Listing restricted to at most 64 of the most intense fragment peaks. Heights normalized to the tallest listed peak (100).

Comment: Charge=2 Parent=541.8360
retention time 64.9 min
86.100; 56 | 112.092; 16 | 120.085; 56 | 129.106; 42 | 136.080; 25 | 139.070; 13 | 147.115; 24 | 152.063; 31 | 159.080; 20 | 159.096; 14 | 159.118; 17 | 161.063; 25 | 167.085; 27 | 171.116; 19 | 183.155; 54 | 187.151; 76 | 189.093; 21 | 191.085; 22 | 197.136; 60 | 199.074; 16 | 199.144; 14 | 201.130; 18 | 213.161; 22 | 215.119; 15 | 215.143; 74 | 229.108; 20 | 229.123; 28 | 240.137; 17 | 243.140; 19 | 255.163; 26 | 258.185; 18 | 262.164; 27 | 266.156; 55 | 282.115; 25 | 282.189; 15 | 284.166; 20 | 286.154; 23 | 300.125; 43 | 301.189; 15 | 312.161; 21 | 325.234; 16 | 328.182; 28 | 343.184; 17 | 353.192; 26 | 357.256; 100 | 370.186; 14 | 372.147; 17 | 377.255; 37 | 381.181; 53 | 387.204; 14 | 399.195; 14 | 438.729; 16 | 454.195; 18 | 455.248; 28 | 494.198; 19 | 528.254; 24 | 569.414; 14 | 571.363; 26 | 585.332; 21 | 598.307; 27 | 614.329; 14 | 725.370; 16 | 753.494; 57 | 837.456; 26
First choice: LTDPSVIPLK
Confidence in the match: 99%
Elemental formula: C50H87N11O15; Precursor mass error: +17.7 ppm; Intensity explained: 40%; Bonds covered: 5 of 9; Measured neutral mass: 1081.657 Da
Labelled peaks: 86.100 (imm. L/I), 129.106 (y1-H2O), 147.115 (y1), 187.151 (a2), 197.136 (b2-H2O), 215.143 (b2), 266.156 (PSV-H2O internal), 282.115 (DPS-H2O internal), 284.166 (PSV internal), 300.125 (DPS internal), 312.161 (b3-H2O), 357.256 (y3), 377.255 (y7++), 399.195 (DPSV internal), 569.414 (y5), 753.494 (y7)

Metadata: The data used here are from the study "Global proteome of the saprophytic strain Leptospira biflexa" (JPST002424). Sample conditions: organism: Leptospira biflexa; strain: serovar Patoc strain Patoc 1 (Paris); fraction: gel section 9. Peptides were produced with trypsin as the protease. Spectra were acquired on Q Exactive.